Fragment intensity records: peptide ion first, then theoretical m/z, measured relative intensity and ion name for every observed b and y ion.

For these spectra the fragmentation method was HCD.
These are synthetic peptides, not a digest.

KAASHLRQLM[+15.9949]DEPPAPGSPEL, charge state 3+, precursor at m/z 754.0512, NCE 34
m/z = 132.102 | height = 7 | id = y1
m/z = 261.145 | height = 5 | id = y2
m/z = 358.197 | height = 100 | id = y3
m/z = 445.229 | height = 9 | id = y4
m/z = 576.819 | height = 3 | id = b10²⁺
m/z = 599.304 | height = 34 | id = y6
m/z = 634.332 | height = 29 | id = b11²⁺
m/z = 698.854 | height = 25 | id = b12²⁺
m/z = 747.380 | height = 30 | id = b13²⁺
m/z = 795.906 | height = 9 | id = b14²⁺
m/z = 831.425 | height = 37 | id = b15²⁺
m/z = 908.462 | height = 4 | id = b17²⁺
m/z = 951.973 | height = 5 | id = y17²⁺
m/z = 1267.658 | height = 4 | id = b11
m/z = 1396.700 | height = 10 | id = b12

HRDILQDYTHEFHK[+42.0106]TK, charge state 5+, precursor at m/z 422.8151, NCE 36
m/z = 147.113 | height = 29 | id = y1
m/z = 147.587 | height = 15 | id = b2²⁺
m/z = 205.101 | height = 68 | id = b3²⁺
m/z = 248.160 | height = 28 | id = y2
m/z = 261.643 | height = 41 | id = b4²⁺
m/z = 278.166 | height = 13 | id = y4²⁺
m/z = 294.167 | height = 12 | id = b2
m/z = 318.185 | height = 38 | id = b5²⁺
m/z = 323.503 | height = 7 | id = y7³⁺
m/z = 351.700 | height = 2 | id = y5²⁺
m/z = 382.214 | height = 35 | id = b6²⁺
m/z = 409.194 | height = 100 | id = b3
m/z = 418.266 | height = 58 | id = y3
m/z = 439.728 | height = 67 | id = b7²⁺
m/z = 484.751 | height = 32 | id = y7²⁺
m/z = 521.259 | height = 3 | id = b8²⁺
m/z = 522.278 | height = 78 | id = b4
m/z = 535.275 | height = 11 | id = y8²⁺
m/z = 555.325 | height = 21 | id = y4
m/z = 571.783 | height = 2 | id = b9²⁺
m/z = 635.362 | height = 51 | id = b5
m/z = 640.313 | height = 2 | id = b10²⁺
m/z = 702.393 | height = 18 | id = y5
m/z = 763.421 | height = 7 | id = b6
m/z = 831.436 | height = 22 | id = y6
m/z = 878.448 | height = 25 | id = b7
m/z = 968.495 | height = 2 | id = y7
m/z = 1142.559 | height = 2 | id = b9

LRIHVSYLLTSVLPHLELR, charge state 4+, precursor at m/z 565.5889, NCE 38
m/z = 175.119 | height = 15 | id = y1
m/z = 260.671 | height = 12 | id = b4²⁺
m/z = 270.192 | height = 2 | id = b2
m/z = 288.203 | height = 18 | id = y2
m/z = 310.206 | height = 13 | id = b5²⁺
m/z = 334.198 | height = 19 | id = y5²⁺
m/z = 353.722 | height = 28 | id = b6²⁺
m/z = 382.724 | height = 30 | id = y6²⁺
m/z = 383.277 | height = 2 | id = b3
m/z = 417.246 | height = 6 | id = y3
m/z = 435.253 | height = 21 | id = b7²⁺
m/z = 439.266 | height = 10 | id = y7²⁺
m/z = 491.795 | height = 20 | id = b8²⁺
m/z = 520.335 | height = 52 | id = b4
m/z = 530.330 | height = 17 | id = y4
m/z = 532.317 | height = 2 | id = y9²⁺
m/z = 548.337 | height = 6 | id = b9²⁺
m/z = 582.840 | height = 3 | id = y10²⁺
m/z = 619.404 | height = 7 | id = b5
m/z = 667.389 | height = 14 | id = y5
m/z = 706.436 | height = 13 | id = b6
m/z = 764.441 | height = 100 | id = y6
m/z = 869.499 | height = 19 | id = b7
m/z = 870.506 | height = 9 | id = y15²⁺
m/z = 877.525 | height = 20 | id = y7
m/z = 976.594 | height = 7 | id = y8
m/z = 982.583 | height = 12 | id = b8
m/z = 1063.626 | height = 12 | id = y9
m/z = 1164.674 | height = 11 | id = y10
m/z = 1277.758 | height = 2 | id = y11